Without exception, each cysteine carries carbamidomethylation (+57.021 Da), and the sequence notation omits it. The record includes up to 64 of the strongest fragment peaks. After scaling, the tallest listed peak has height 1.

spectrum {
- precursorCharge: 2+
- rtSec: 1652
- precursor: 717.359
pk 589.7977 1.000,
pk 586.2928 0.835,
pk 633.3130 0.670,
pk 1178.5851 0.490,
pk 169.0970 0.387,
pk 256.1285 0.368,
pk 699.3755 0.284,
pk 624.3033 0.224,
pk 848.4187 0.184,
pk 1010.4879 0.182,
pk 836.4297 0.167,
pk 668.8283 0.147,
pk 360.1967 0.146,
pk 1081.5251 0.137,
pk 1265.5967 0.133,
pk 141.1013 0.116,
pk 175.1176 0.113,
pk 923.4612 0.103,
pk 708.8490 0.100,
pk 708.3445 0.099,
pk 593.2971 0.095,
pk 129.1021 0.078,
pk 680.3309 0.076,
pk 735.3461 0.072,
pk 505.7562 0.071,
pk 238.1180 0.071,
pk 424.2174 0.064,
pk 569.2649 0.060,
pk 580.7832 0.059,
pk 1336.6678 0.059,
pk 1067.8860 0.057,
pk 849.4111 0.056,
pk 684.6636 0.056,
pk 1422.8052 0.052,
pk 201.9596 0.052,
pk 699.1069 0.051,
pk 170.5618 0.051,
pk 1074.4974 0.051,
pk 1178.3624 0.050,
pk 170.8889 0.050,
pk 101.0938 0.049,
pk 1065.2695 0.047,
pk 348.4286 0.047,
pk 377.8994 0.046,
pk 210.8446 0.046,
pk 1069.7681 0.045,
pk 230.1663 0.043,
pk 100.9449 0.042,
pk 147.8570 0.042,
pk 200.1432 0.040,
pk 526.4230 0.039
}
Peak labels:
- 175.12: y1
- 360.20: y3
- 586.29: y5
- 699.38: y6
- 836.43: y7
- 923.46: y8
- 1010.49: y9
- 505.76: y9++
- 1081.53: y10
- 1178.59: y11
- 589.80: y11++
- 633.31: y12++
- 1336.67: y13
- 668.83: y13++
- 169.10: b2
- 256.13: b3
- 424.22: b5
- 735.35: b8
- 848.42: b9
- 569.26: y5-NH3
- 580.78: y11-H2O++
- 624.30: y12-H2O++
- 238.12: b3-H2O
- 141.10: a2
- 708.34: precursor-H2O++
- 708.85: precursor-NH3++
Matches:
- PASPASSHLPEGQR, secure, 99%
Calculated monoisotopic mass: 1432.7059 Da
Backbone bonds with an ion: 11 of 13
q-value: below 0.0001
Protein's organism: Marchantia polymorpha

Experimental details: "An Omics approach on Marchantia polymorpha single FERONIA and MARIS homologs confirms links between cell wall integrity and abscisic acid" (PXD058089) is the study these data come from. Derived from Marchantia polymorpha. Sample conditions: run type: fraction series; material: thallus with rhizoids; pooled conditions: Tak-1, Tak-2, Mpfer-1, Mpmri-1; extract: strong cation exchange fractionation; fraction: SCX fraction 8. Enzymatic digestion was performed using trypsin. The fragmentation method was HCD, and the measurements were made on Q Exactive Plus.